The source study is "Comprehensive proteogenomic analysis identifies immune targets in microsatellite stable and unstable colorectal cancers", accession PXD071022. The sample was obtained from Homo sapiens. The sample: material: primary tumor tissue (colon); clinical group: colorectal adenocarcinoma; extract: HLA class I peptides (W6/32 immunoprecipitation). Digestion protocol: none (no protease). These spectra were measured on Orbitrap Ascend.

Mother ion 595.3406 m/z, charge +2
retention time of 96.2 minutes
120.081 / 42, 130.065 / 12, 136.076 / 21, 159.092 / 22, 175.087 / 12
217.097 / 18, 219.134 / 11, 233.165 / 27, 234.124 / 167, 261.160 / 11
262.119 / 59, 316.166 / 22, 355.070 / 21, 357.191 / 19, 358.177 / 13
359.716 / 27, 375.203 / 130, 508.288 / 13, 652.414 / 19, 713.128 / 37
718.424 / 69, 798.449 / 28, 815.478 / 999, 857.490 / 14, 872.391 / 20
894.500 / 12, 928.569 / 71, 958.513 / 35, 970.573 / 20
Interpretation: NFIPPIVARY [high, 90%]
Modifications: none
Theoretical neutral mass: 1188.6655 Da
Error: +0.9 ppm
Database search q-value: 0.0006
Assigned peaks:
120.081 / 42 = immonium F, 130.065 / 12 = ?, 136.076 / 21 = immonium Y, 159.092 / 22 = ?, 175.087 / 12 = ?
217.097 / 18 = ?, 219.134 / 11 = ?, 233.165 / 27 = internal FI-CO, 234.124 / 167 = a2, 261.160 / 11 = internal FI
262.119 / 59 = b2, 316.166 / 22 = ?, 355.070 / 21 = ?, 357.191 / 19 = b3-H2O, 358.177 / 13 = b3-NH3
359.716 / 27 = y6++, 375.203 / 130 = b3, 508.288 / 13 = y4, 652.414 / 19 = ?, 713.128 / 37 = ?
718.424 / 69 = y6, 798.449 / 28 = y7-NH3, 815.478 / 999 = y7, 857.490 / 14 = ?, 872.391 / 20 = ?
894.500 / 12 = ?, 928.569 / 71 = y8, 958.513 / 35 = ?, 970.573 / 20 = ?